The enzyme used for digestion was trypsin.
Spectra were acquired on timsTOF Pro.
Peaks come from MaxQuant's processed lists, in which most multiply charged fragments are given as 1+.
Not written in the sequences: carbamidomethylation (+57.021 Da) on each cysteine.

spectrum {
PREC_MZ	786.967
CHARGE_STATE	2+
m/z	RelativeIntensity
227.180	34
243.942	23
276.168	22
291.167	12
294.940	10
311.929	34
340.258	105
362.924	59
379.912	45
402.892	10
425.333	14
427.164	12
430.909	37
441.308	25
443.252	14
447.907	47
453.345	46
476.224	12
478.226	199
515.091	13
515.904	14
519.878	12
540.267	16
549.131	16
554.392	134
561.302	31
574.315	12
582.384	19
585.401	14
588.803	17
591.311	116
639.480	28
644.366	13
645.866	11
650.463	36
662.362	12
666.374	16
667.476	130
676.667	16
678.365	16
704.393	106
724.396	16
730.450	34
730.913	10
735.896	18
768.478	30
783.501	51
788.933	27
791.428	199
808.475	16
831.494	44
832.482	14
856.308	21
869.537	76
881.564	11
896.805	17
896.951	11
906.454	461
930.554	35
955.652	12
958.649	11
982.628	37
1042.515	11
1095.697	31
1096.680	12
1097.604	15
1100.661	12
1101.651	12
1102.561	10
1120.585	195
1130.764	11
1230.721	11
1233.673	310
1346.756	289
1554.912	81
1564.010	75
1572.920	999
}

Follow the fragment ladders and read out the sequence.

Taking the precursor at m/z 786.967 with its charge of 2+, we get a neutral mass of 1571.919 Da.

y ions, from the C-terminus, starting at water plus a proton (19.018):
y2 276.168: +257.150 = a gap, perhaps E + K, or R + T
y4 478.226: +202.058 = a gap, perhaps A + M, or D + S
y5 591.311: +113.085 = L/I
y6 704.393: +113.082 = L/I
y7 791.428: +87.035 = S
y8 906.454: +115.026 = D
y? 1120.585: +214.131 = a gap, perhaps L/I + T
y? 1233.673: +113.088 = L/I
y? 1346.756: +113.083 = L/I
Difference between MH+ and the last y ion: 226.17 = possibly L/I + L/I

b series read N-terminus first; origin at a proton (1.007):
b2 227.180: +226.173 = possibly L/I + L/I
b3 340.258: +113.078 = L/I
b4 453.345: +113.087 = L/I
b? 667.476: +214.131 = a gap, perhaps L/I + T
b? 869.537: +202.061 = a gap, perhaps A + M, or D + S
b? 982.628: +113.091 = L/I
b? 1095.697: +113.069 = L/I

That gives <226.173>LL<214.131>DSLL<202.058><257.150>; these steps do not settle the rest. L stands for leucine or isoleucine, which have the same mass.

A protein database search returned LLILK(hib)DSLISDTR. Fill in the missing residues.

226.173 Da is LL, whose residues add up to 226.168.
214.131 Da is K(hib), whose residues add up to 214.132.
202.058 Da is SD, whose residues add up to 202.059.
257.150 Da is TR, whose residues add up to 257.149.
The peptide's calculated mass is 1571.913 Da.

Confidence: 90%
Fragment assignments:
227.18 b2
276.17 y2
340.26 b3
441.31 internal ILK(hib)
443.25 internal LK(hib)D
453.35 b4
478.23 y4
554.39 internal LILK(hib)
591.31 y5
639.48 a5
667.48 b5
704.39 y6
791.43 y7
869.54 b7
906.45 y8
982.63 b8
1095.70 b9
1120.59 y9
1233.67 y10
1346.76 y11
1572.92 parent